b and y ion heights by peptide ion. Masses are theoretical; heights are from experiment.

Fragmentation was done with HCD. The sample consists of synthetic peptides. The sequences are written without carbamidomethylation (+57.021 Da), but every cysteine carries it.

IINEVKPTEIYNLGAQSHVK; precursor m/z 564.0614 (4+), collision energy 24
• 676.357 — 10000 <y18+++>,
• 726.389 — 3799 <y7>,
• 227.175 — 3000 <b2>,
• 714.051 — 2400 <y19+++>,
• 778.907 — 1100 <y14++>,
• 669.368 — 800 <y6>,
• 558.793 — 700 <y10++>,
• 569.329 — 700 <b5>,
• 598.331 — 700 <y5>,
• 363.698 — 600 <y7++>,
• 470.272 — 600 <y4>,
• 839.473 — 600 <y8>,
• 420.240 — 500 <y8++>,
• 477.262 — 500 <y9++>,
• 707.882 — 500 <b12++>,
• 953.516 — 500 <y9>,
• 638.342 — 400 <y17+++>,
• 147.113 — 300 <y1>,
• 341.218 — 300 <b3>,
• 519.607 — 300 <y14+++>,
• 679.857 — 300 <y12++>,
• 842.954 — 300 <y15++>,
• 1024.567 — 300 <b9>,
• 246.181 — 200 <y2>,
• 335.188 — 200 <y6++>,
• 562.305 — 200 <y15+++>,
• 615.336 — 200 <y11++>,
• 650.861 — 200 <b11++>,
• 892.483 — 200 <b16++>,
• 1137.651 — 200 <b10>,
• 512.787 — 100 <b9++>,
• 1116.580 — 100 <y10>

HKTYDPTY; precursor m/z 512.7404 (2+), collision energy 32
• 645.299 — 10000 <b5>,
• 182.081 — 7100 <y1>,
• 422.203 — 7002 <b7++>,
• 371.680 — 5298 <b6++>,
• 266.161 — 5000 <b2>,
• 283.129 — 3501 <y2>,
• 380.182 — 3000 <y3>,
• 323.153 — 1700 <b5++>,
• 843.400 — 1700 <b7>,
• 367.209 — 1600 <b3>,
• 530.272 — 1600 <b4>,
• 742.352 — 700 <b6>,
• 887.415 — 400 <y7>

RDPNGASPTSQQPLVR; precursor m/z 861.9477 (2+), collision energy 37
• 272.135 — 10000 <b2>,
• 1451.760 — 8301 <y14>,
• 175.119 — 4199 <y1>,
• 698.322 — 2300 <b7>,
• 1025.574 — 2300 <y9>,
• 1239.571 — 2200 <b12>,
• 484.324 — 1899 <y4>,
• 1111.513 — 1600 <b11>,
• 1112.606 — 1500 <y10>,
• 1566.787 — 1200 <y15>,
• 611.290 — 1100 <b6>,
• 1354.707 — 800 <y13>,
• 483.231 — 700 <b4>,
• 896.422 — 700 <b9>,
• 726.384 — 600 <y14++>

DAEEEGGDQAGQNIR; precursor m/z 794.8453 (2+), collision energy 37
• 1015.492 — 10000 <y10>,
• 587.326 — 6201 <y5>,
• 786.422 — 5698 <y7>,
• 187.071 — 5498 <b2>,
• 1144.534 — 4500 <y11>,
• 658.363 — 4399 <y6>,
• 316.114 — 3401 <b3>,
• 958.470 — 3101 <y9>,
• 175.119 — 2500 <y1>,
• 402.246 — 1899 <y3>,
• 901.449 — 1801 <y8>,
• 1273.577 — 1700 <y12>,
• 288.203 — 1200 <y2>,
• 445.157 — 1000 <b4>,
• 530.305 — 900 <y4>,
• 574.199 — 200 <b5>

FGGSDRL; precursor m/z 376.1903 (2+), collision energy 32
• 604.305 — 10000 <y6>,
• 547.283 — 2900 <y5>,
• 288.203 — 1500 <y2>,
• 205.097 — 800 <b2>,
• 490.262 — 500 <y4>,
• 403.230 — 300 <y3>,
• 132.102 — 200 <y1>

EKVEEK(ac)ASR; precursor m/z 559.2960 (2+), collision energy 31
• 860.447 — 10000 <y7>,
• 761.379 — 8101 <y6>,
• 632.336 — 3000 <y5>,
• 494.775 — 2400 <y8++>,
• 357.213 — 2200 <b3>,
• 503.294 — 1899 <y4>,
• 333.188 — 1200 <y3>,
• 258.145 — 1000 <b2>,
• 262.151 — 700 <y2>,
• 486.256 — 600 <b4>,
• 175.119 — 500 <y1>,
• 430.727 — 200 <y7++>,
• 615.298 — 200 <b5>,
• 856.441 — 200 <b7>

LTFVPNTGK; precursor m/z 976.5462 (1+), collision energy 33
• 516.278 — 10000 <y5>,
• 305.182 — 1801 <y3>,
• 615.346 — 700 <y6>,
• 419.225 — 600 <y4>,
• 762.414 — 500 <y7>,
• 215.139 — 400 <b2>,
• 362.207 — 400 <b3>

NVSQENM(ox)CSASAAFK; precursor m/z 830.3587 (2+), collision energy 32
• 214.119 — 10000 <b2>,
• 841.387 — 6201 <y8>,
• 294.181 — 6099 <y2>,
• 1102.466 — 5601 <y10>,
• 1231.508 — 5098 <y11>,
• 365.218 — 4900 <y3>,
• 523.287 — 4800 <y5>,
• 1446.599 — 4700 <y13>,
• 681.357 — 4199 <y7>,
• 147.113 — 2900 <y1>,
• 594.325 — 2900 <y6>,
• 436.255 — 2800 <y4>,
• 988.423 — 2800 <y9>,
• 301.151 — 1700 <b3>,
• 1359.567 — 1600 <y12>,
• 558.252 — 1300 <b5>,
• 723.803 — 1200 <y13++>,
• 551.736 — 600 <y10++>,
• 680.287 — 600 <y12++>,
• 429.209 — 300 <b4>,
• 494.715 — 300 <y9++>,
• 616.258 — 300 <y11++>,
• 819.330 — 300 <b7>

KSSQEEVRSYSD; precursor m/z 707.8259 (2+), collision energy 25
• 597.791 — 10000 <b10++>,
• 641.307 — 10000 <b11++>,
• 1199.517 — 10000 <y10>,
• 1286.550 — 10000 <y11>

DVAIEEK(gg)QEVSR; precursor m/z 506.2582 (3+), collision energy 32
• 215.103 — 10000 <b2>,
• 1118.544 — 8999 <y8>,
• 618.321 — 8599 <y5>,
• 490.262 — 6499 <y4>,
• 989.501 — 5898 <y7>,
• 262.151 — 5400 <y2>,
• 860.458 — 4800 <y6>,
• 361.219 — 4700 <y3>,
• 286.140 — 4099 <b3>,
• 651.836 — 2900 <y10++>,
• 559.775 — 2600 <y8++>,
• 616.318 — 2300 <y9++>,
• 175.119 — 2000 <y1>,
• 430.733 — 1600 <y6++>,
• 495.254 — 1200 <y7++>,
• 399.224 — 400 <b4>,
• 701.370 — 300 <y11++>